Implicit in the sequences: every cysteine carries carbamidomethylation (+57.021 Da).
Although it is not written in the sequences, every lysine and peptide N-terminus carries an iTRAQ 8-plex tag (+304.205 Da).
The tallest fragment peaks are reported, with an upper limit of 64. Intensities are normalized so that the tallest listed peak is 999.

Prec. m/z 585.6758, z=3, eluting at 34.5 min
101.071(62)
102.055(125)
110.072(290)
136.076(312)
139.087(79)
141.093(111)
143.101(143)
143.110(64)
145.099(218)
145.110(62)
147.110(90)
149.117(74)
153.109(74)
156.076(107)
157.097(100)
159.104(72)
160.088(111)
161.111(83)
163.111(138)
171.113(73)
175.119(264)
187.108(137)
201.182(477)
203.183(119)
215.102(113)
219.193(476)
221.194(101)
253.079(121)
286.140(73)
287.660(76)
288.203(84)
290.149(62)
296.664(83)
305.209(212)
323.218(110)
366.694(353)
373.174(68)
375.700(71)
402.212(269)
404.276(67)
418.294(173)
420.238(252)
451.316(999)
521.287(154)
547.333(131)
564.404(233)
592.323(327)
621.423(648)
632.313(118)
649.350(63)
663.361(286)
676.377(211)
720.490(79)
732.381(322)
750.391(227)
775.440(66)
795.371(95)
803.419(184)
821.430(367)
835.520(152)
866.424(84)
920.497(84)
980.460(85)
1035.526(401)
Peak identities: 157.097 (VG internal); 171.113 (AV internal); 187.108 (VD-CO internal); 215.102 (VD internal); 286.140 (AVD internal); 373.174 (SAVD internal); 420.238 (b1); 451.316 (y1); 521.287 (b2); 564.404 (y2); 592.323 (b3); 621.423 (y3); 663.361 (b4); 720.490 (y4); 732.381 (b5-H2O); 750.391 (b5); 803.419 (b6-H2O); 821.430 (b6); 835.520 (y5); 920.497 (b7); 1035.526 (b8)
Putative peptide: DTAASAVDVGLK, 99%
Mods: only the fixed ones
Elemental formula: C62[13C]14H131N19[15N]2O25
Calculated monoisotopic mass: 1754.0035 Da
Mass error: +1.2 ppm
Explained intensity: 46%
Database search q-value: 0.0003

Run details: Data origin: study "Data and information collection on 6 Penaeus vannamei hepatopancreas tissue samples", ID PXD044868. The biological material was derived from Penaeus vannamei. Sample details: material: hepatopancreas; treatment: white spot syndrome virus infection; time: 12 h post infection. Peptides were generated by digestion with trypsin. Recorded on Q Exactive HF.